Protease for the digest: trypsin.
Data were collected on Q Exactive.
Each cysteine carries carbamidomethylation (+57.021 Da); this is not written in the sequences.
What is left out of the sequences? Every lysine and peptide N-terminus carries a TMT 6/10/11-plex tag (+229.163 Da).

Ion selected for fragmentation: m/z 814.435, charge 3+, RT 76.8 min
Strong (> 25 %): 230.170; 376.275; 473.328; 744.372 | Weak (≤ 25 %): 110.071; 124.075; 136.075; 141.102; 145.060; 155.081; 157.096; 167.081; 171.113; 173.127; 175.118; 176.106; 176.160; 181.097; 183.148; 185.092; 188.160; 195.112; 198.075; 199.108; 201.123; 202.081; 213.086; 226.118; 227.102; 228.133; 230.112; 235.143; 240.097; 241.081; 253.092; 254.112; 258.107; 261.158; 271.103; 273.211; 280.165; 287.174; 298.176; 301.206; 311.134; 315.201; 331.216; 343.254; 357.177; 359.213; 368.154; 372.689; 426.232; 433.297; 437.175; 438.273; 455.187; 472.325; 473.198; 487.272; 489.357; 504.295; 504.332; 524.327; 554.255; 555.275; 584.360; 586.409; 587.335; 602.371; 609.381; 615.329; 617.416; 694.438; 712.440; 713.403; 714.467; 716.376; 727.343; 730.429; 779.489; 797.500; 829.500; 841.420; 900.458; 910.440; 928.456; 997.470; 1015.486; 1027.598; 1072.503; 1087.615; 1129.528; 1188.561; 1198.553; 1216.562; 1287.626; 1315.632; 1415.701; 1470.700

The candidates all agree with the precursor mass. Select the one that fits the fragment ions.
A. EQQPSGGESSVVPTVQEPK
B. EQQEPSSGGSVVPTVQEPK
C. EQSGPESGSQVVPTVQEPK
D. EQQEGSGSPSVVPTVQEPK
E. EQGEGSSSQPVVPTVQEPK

Which one? B, EQQEPSSGGSVVPTVQEPK. In terms of matched b and y ions, the counts are 12 for A, 17 for B, 10 for C, 13 for D and 10 for E.

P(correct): 99%
Peaks accounted for:
376.275  y1
473.328  y2
602.371  y3
730.429  y4
829.500  y5
1027.598  y7
359.213  b1
487.272  b2
615.329  b3
744.372  b4
841.420  b5
928.456  b6
1015.486  b7
1072.503  b8
1129.528  b9
1216.562  b10
1315.632  b11
584.360  y3-H2O
713.403  y4-NH3
727.343  b4-NH3
910.440  b6-H2O
997.470  b7-H2O
1198.553  b10-H2O
331.216  a1
587.335  a3
716.376  a4
900.458  a6
1188.561  a10
145.060  internal SG
157.096  internal PS-CO
167.081  internal PS-H2O
171.113  internal PT-CO
173.127  internal TV-CO
181.097  internal PT-H2O
185.092  internal PS
199.108  internal PT
201.123  internal TV
202.081  internal SGG
227.102  internal EP
228.133  internal VQ
230.112  internal QE-CO
240.097  internal QE-H2O
258.107  internal QE
280.165  internal VPT-H2O
298.176  internal VPT
357.177  internal VQE
426.232  internal PTVQ
473.198  internal PSSGGS
555.275  internal PTVQE
230.170  cleaved tag